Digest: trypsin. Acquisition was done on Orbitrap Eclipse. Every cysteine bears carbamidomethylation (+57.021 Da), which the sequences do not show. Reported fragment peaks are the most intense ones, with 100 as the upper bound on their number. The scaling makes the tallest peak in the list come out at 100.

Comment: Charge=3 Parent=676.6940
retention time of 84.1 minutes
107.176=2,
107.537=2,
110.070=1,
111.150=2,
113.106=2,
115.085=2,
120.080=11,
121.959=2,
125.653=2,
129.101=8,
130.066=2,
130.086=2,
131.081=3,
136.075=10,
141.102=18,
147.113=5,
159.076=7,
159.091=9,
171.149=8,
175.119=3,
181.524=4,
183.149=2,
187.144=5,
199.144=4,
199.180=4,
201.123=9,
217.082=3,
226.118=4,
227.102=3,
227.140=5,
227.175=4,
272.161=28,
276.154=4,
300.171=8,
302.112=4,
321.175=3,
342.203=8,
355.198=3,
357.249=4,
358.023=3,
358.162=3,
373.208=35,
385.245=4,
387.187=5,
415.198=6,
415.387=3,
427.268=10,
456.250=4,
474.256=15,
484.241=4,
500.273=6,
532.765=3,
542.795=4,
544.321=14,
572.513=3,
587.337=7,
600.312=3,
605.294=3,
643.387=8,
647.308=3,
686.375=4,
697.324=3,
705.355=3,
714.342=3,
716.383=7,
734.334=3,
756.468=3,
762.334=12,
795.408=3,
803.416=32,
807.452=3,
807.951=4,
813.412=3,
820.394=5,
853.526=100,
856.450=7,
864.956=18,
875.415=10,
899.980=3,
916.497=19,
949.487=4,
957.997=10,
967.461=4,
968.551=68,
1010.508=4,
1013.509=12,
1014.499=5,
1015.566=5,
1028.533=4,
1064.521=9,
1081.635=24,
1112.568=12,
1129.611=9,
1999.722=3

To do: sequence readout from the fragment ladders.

Given a precursor m/z of 676.6940 and a charge of 3+, the neutral mass equals 2027.060 Da.

For the y series, read from the C-terminus and start from water plus a proton (19.018):
y1 147.113: +128.095 = K
y2 276.154: +129.041 = E
y3 373.208: +97.054 = P
y4 474.256: +101.048 = T
y5 587.337: +113.081 = L/I
y6 716.383: +129.046 = E
y7 803.416: +87.033 = S
y8 916.497: +113.081 = L/I
y9 1015.566: +99.069 = V
y10 1129.611: +114.045 = N
Between the last y ion and the whole peptide (MH+): 898.46 = residues left unassigned

The b ladder begins at 1.007 (a proton) and is read from the N-terminus:
b2 300.171: +299.164 = a gap that may be L/I + W (this step gives no order)
b3 415.198: +115.027 = D
b 1013.509: +598.311 = residues left unassigned
b 1112.568: +99.059 = V

b 415.198 plus y 1129.611 differs from the neutral mass plus two protons by 484.27 = residues left unassigned

Partial sequence: [gap 299.164]D[gap 484.27]NVLSELTPEK. L stands for leucine or isoleucine, which have the same mass.

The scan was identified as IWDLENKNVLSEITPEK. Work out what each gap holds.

299.164: IW, 299.163 by calculation
484.27: LENK, 484.265 by calculation
Total: 2027.058 Da calculated, 2027.060 Da from the precursor.

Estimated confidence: 0.99
Marked peaks:
mz,ion
129.101,y1-H2O+
130.066,y2-NH3++
130.086,y1-NH3+
147.113,y1+
159.091,W immonium
276.154,y2+
300.171,b2+
355.198,y3-H2O+
358.162,internal DLE
373.208,y3+
415.198,b3+
456.250,y4-H2O+
474.256,y4+
587.337,y5+
686.375,y12++
716.383,y6+
803.416,y7+
856.450,y15-NH3++
864.956,y15++
916.497,y8+
949.487,y16-NH3++
957.997,y16++
1013.509,b8+
1015.566,y9+
1112.568,b9+
1129.611,y10+
Probable co-eluting peptide: SALIDPLVVNVGR (2+), giving b2+ 159.076, y1+ 175.119, b3+ 272.161, b4+ 385.245, b5+ 500.273, y5+ 544.321, y6+ 643.387, y7+ 756.468, y8+ 853.526, y9+ 968.551, y10+ 1081.635